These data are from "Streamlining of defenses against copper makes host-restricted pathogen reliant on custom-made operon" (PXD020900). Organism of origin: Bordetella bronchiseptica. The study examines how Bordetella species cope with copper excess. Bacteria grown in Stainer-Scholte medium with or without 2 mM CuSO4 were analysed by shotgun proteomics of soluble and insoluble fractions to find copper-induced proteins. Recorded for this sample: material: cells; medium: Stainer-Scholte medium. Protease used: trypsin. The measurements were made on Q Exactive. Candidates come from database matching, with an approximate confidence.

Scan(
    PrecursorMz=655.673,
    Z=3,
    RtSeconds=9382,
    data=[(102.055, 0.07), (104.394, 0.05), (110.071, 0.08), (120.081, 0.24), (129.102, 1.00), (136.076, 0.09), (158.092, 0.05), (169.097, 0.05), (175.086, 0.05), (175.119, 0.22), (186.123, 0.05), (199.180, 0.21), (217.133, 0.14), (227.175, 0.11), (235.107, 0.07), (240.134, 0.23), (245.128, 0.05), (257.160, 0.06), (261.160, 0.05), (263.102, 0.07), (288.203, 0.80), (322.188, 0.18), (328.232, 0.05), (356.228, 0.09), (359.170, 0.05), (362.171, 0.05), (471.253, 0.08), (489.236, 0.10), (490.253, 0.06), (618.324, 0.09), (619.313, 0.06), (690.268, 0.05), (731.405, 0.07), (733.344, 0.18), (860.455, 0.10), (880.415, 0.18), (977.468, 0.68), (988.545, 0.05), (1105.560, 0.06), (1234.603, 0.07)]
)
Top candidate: KGAVDFLEKPFNESDLR
Confidence: 0.99
Close rivals: -
Modified residues: none
Share of listed intensity explained: 68%
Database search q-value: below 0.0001
Protein: Transcriptional regulatory protein FixJ (L490_2333, A0ABR4RE92)
Location: 100-116
Observed mass: 1963.997 Da
Residues whose order the peaks leave open: K1-G2, N12-D15
Fragment assignments:
102.06 imm(E)
120.08 b_3-H2O(2+)
158.09 y_1-NH3
169.10 b_2-NH3
175.12 y_1
186.12 b_2
217.13 internal PF-CO
235.11 internal DF-CO
240.13 b_3-NH3
245.13 internal PF
257.16 b_3
261.16 internal FL
263.10 internal DF
288.20 y_2
328.23 a_4
356.23 b_4
359.17 internal PFN
362.17 internal VDF
471.25 b_5
489.24 y_8(2+)
618.32 b_6
690.27 internal PFNESD
731.41 b_7
733.34 y_6
860.46 b_8
880.42 y_7
977.47 y_8
988.55 b_9
1105.56 y_9
1234.60 y_10